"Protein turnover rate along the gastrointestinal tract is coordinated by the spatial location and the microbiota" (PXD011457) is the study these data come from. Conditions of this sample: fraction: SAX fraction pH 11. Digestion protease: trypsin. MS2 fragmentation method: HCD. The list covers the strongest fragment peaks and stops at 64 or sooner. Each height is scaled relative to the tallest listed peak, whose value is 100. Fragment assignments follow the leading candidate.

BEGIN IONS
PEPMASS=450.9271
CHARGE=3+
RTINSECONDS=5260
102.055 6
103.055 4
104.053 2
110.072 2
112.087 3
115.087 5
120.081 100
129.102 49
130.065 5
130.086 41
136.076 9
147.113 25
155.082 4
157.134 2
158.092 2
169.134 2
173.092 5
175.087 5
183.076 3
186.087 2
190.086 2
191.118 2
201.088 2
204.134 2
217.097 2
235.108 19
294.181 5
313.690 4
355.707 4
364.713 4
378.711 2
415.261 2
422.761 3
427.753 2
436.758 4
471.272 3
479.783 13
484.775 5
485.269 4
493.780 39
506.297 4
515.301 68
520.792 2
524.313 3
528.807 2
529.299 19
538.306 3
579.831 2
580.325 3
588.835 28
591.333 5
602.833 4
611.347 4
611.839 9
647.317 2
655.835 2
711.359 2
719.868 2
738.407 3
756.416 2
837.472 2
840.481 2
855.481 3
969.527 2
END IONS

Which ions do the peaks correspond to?
102.055: a1; 112.087: imm. R-NH3; 120.081: imm. F; 129.102: y1-H2O; 130.086: y1-NH3; 147.113: y1; 158.092: int(NA-CO); 173.092: a2; 183.076: b2-H2O; 186.087: int(NA); 201.088: b2; 294.181: y2; 313.690: b5++; 378.711: b6-NH3++; 427.753: b7-H2O++; 436.758: b7++; 484.775: b8-H2O++; 485.269: b8-NH3++; 493.780: b8++; 529.299: b9++; 602.833: b10++; 756.416: b6-NH3; 855.481: b7-NH3; 969.527: b8-NH3

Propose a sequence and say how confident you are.
EALRRFVNAFK [confident, 99%]